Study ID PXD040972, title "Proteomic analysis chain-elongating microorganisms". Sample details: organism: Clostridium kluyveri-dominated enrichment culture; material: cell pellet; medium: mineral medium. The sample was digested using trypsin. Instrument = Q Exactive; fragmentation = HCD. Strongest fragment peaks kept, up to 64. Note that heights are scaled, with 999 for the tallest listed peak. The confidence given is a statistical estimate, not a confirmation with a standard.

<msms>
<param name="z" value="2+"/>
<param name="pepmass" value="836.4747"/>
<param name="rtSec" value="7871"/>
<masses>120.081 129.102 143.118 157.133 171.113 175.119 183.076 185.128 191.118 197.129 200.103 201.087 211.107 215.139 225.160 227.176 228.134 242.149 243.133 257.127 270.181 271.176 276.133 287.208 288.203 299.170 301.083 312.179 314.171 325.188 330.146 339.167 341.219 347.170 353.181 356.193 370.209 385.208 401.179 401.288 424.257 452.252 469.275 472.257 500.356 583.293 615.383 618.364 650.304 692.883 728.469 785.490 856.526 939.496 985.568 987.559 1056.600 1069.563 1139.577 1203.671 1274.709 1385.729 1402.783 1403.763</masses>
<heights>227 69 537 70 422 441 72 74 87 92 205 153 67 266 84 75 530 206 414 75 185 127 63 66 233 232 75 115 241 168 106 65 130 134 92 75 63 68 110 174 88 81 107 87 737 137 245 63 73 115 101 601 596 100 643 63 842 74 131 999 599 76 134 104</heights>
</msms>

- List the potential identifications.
  GIVQAFAEAGIDVIIR (0.99)

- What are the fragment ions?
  {"120.081": "imm(F)", "143.118": "a2", "171.113": "b2", "175.119": "y1", "183.076": "int AE-H2O", "200.103": "int QA", "201.087": "int AE", "227.176": "int II", "228.134": "int VQ", "242.149": "int AGI", "270.181": "b3", "271.176": "y2-NH3", "288.203": "y2", "299.170": "int VQA", "341.219": "int IVQ", "347.170": "int QAF", "385.208": "int GIDV", "401.288": "y3", "452.252": "b5-NH3", "469.275": "b5", "500.356": "y4", "615.383": "y5", "692.883": "y13-H2O++", "728.469": "y6", "785.490": "y7", "856.526": "y8", "985.568": "y9", "1056.600": "y10", "1203.671": "y11", "1274.709": "y12"}